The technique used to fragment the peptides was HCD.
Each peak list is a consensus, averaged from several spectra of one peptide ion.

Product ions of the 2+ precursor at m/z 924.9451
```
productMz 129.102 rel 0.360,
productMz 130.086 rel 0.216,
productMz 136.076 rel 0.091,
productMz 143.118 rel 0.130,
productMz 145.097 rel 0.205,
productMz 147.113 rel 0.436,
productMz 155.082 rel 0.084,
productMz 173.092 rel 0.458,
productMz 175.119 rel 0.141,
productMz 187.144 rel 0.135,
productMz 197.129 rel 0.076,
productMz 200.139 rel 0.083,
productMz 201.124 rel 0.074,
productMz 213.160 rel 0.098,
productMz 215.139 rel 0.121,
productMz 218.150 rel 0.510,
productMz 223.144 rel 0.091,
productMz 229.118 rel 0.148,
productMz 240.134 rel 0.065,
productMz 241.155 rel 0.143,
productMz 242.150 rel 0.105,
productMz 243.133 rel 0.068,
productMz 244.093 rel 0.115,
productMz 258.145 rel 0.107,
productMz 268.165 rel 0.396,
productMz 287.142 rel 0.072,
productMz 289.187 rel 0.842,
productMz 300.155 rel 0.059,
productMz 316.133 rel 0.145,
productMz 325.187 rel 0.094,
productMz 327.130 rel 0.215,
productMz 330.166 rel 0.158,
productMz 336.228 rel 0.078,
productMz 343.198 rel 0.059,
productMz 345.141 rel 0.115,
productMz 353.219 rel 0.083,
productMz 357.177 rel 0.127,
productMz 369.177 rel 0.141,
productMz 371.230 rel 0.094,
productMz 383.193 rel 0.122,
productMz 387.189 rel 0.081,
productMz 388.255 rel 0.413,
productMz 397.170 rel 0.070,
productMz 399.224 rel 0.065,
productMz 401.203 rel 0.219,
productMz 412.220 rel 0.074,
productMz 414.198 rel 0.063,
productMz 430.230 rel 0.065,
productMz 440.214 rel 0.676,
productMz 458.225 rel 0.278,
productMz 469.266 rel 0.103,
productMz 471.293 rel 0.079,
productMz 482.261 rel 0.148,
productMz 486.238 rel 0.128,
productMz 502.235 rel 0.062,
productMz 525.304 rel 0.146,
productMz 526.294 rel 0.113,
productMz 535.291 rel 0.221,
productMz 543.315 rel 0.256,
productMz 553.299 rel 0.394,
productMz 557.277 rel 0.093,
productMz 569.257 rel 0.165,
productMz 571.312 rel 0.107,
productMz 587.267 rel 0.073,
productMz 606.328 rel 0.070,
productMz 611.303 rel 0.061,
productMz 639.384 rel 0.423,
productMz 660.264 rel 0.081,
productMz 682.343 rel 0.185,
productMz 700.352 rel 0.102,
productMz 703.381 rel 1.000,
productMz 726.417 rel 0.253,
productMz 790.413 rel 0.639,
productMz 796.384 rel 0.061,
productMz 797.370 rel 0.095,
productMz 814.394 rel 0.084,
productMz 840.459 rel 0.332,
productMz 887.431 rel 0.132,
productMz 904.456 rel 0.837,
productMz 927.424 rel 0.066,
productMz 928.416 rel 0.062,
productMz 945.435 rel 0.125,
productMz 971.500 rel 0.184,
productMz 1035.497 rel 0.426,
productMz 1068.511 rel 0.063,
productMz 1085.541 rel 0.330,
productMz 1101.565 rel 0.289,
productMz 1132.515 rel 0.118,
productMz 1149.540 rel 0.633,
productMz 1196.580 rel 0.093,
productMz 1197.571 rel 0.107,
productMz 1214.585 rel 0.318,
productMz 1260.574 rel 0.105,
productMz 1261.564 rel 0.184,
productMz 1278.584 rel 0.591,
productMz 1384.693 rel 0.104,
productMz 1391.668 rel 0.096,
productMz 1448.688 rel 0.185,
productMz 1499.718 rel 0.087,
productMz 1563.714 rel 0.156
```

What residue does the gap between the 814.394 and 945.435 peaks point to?
Delta = 131.041; match: methionine (M) (residue mass 131.040).

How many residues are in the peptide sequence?
18 residues.

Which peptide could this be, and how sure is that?
ATIDGLENMNSPAM[Oxidation]VAAK 99%

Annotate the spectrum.
y7 = 703.381 | y3 = 289.187 | y9 = 904.456 | b5-H2O = 440.214 | y8 = 790.413 | y11 = 1149.540 | y12 = 1278.584 | y2 = 218.150 | b2 = 173.092 | y1 = 147.113 | y10 = 1035.497 | y7-CH4SO = 639.384 | y4 = 388.255 | b3-H2O = 268.165 | b6-H2O = 553.299 | y1-H2O = 129.102 | y9-CH4SO = 840.459 | y11-CH4SO = 1085.541 | y12-CH4SO = 1214.585 | b5 = 458.225 | a6 = 543.315 | y8-CH4SO = 726.417 | y5 = 535.291 | b4 = 401.203 | y1-NH3 = 130.086 | a2 = 145.097 | b7-H2O = 682.343 | y14 = 1448.688 | y10-CH4SO = 971.500 | y12-NH3 = 1261.564 | int. TID = 330.166 | y15 = 1563.714 | int. ID = 229.118 | int. PAM[Oxidation] = 316.133 | int. TI-CO = 187.144 | y9-NH3 = 887.431 | int. PAM[Oxidation]VA = 486.238 | int. LEN = 357.177 | b9 = 945.435 | b4-H2O = 383.193 | int. TI = 215.139 | y11-NH3 = 1132.515 | int. EN = 244.093 | b6 = 571.312 | int. VAA = 242.150 | y12-H2O = 1260.574 | y14-CH4SO = 1384.693 | b7 = 700.352 | y13 = 1391.668 | b8-NH3 = 797.370 | y4-NH3 = 371.230 | int. PAM[Oxidation]VAA = 557.277 | y15-CH4SO = 1499.718 | b2-H2O = 155.082 | b8 = 814.394 | y2-H2O = 200.139 | int. TIDG = 387.189 | y5-CH4SO = 471.293 | int. TI-H2O = 197.129 | y2-NH3 = 201.124 | y6 = 606.328 | int. LE = 243.133 | b9-H2O = 927.424 | int. IDGL = 399.224 | a5 = 430.230 | int. GLEN = 414.198 | b9-NH3 = 928.416 | b8-H2O = 796.384 | int. GLE = 300.155

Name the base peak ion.
m/z 703.381: y7, the last 7 residues (PAMVAAK), charge 1+.

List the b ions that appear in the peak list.
b2, b4, b5, b6, b7, b8 and b9.

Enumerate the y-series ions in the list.
y1, y2, y3, y4, y5, y6, y7, y8, y9, y10, y11, y12, y13, y14 and y15.